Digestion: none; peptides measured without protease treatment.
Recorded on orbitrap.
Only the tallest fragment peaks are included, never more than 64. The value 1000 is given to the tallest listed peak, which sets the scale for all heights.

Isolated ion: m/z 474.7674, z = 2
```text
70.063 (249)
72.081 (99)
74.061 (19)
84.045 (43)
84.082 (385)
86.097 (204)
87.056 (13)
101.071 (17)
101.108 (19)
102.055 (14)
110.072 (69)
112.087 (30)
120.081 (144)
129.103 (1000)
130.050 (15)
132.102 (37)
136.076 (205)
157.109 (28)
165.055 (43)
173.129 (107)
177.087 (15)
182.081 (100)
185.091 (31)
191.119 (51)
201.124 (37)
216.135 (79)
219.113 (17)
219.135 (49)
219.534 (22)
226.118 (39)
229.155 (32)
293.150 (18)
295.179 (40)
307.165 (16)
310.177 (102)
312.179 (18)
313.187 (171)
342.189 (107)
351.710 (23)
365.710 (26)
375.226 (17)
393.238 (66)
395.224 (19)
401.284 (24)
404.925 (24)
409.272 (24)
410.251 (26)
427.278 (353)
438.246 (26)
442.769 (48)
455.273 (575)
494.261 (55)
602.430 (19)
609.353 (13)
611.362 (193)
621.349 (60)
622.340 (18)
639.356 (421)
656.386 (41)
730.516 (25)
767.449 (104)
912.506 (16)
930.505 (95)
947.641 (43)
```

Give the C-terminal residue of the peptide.
Tyrosine, symbol Y.

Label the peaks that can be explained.
455.273,b4
639.356,b6
84.082,Imm-K-NH3
427.278,a4
70.063,Imm-P
136.076,Imm-Y
86.097,Imm-L/I
611.362,a6
313.187,int PSK
342.189,b3
767.449,b7
310.177,y2
182.081,y1
621.349,b6-H2O
494.261,y4
219.135,b4-H2O²⁺
84.045,Imm-Q-NH3
295.179,int PSK-H2O
112.087,Imm-R-NH3
438.246,b4-NH3
101.108,Imm-K
293.150,y2-NH3
101.071,Imm-Q
375.226,b7-H2O²⁺

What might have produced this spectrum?
RGQIPSKY
ID confidence: 98%